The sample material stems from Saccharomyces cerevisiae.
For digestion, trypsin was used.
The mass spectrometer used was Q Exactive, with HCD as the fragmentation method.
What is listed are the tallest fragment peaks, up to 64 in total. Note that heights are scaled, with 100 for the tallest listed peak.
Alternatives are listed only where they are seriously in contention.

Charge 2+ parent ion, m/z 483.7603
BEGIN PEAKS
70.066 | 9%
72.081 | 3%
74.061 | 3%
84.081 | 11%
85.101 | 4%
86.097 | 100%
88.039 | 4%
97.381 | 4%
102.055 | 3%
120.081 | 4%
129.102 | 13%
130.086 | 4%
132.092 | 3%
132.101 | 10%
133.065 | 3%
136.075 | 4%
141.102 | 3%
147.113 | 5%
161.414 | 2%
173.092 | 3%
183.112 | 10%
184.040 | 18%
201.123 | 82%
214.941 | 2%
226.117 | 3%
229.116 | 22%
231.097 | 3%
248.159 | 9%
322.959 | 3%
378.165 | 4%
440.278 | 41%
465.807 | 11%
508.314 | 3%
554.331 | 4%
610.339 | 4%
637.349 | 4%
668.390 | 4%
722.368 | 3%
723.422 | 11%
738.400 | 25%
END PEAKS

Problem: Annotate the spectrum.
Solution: 147.113 -> y1 +K | 248.159 -> y2 +T | 508.314 -> y4 +FL | 637.349 -> y5 +E | 738.400 -> y6 +T | 229.116 -> b2 +DL | 129.102 -> y1-H2O | 130.086 -> y1-NH3 | 88.039 -> a1 | 201.123 -> a2 | 231.097 -> int. TE | 378.165 -> int. TEF | 74.061 -> immonium T | 84.081 -> immonium K-NH3 | 86.097 -> immonium L/I | 102.055 -> immonium E | 120.081 -> immonium F

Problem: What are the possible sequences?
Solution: DLTEFLTK
Estimated confidence: 99%
Runners-up: none found

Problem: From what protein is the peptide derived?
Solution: Phosphatidylethanolamine N-methyltransferase (CHO2, P05374), residues 798 to 805.

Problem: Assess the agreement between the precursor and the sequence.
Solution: We calculate m/z 483.7608, so the error is -0.9 ppm.

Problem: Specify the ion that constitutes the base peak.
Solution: At m/z 86.097: immonium L/I, corresponding to the immonium ion of leucine or isoleucine.